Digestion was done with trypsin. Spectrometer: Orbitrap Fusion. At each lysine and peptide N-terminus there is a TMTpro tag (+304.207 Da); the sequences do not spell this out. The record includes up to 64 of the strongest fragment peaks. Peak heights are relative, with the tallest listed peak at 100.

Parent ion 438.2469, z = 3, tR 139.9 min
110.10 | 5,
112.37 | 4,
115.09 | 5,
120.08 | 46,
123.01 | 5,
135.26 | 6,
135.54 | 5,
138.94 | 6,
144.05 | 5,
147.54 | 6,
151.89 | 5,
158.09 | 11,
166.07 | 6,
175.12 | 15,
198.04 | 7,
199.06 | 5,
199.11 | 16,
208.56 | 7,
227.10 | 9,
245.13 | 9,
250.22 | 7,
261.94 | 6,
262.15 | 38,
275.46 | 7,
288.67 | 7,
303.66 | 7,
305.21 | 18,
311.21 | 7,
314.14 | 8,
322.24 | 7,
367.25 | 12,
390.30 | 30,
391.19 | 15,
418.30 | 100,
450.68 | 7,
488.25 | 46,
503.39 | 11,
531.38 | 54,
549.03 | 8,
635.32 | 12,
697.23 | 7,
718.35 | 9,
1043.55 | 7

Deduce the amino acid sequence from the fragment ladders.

A precursor at m/z 438.2469 with charge 3+ means a neutral mass of 1311.719 Da.

y series, read from the C-terminus, starting from water plus a proton (19.018):
y1 175.12: +156.10 = R
y2 262.15: +87.03 = S
y3 391.19: +129.04 = E
y4 488.25: +97.06 = P
y5 635.32: +147.07 = F
End of the y ladder to MH+: 677.41 = unidentified residues

From a start of one proton (1.007), the b ions read from the N-terminal end:
b1 418.30: +417.29 = L/I with the terminal +304.21
b2 531.38: +113.08 = L/I

The complement of y 635.32 lies 147.03 from b 531.38: M(+15.99)

Peptide: LLM(+15.99)FPESR | calculated mass: 1311.718 Da. These steps cannot tell L from I.

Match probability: 0.99
Annotation: {"175.12": "y1", "262.15": "y2", "391.19": "y3", "488.25": "y4", "635.32": "y5", "418.30": "b1", "531.38": "b2", "158.09": "y1-NH3", "245.13": "y2-NH3", "718.35": "y6-CH4SO", "390.30": "a1", "503.39": "a2", "199.11": "int(PE-CO)", "227.10": "int(PE)", "314.14": "int(PES)", "120.08": "Imm-F", "305.21": "intact tag"}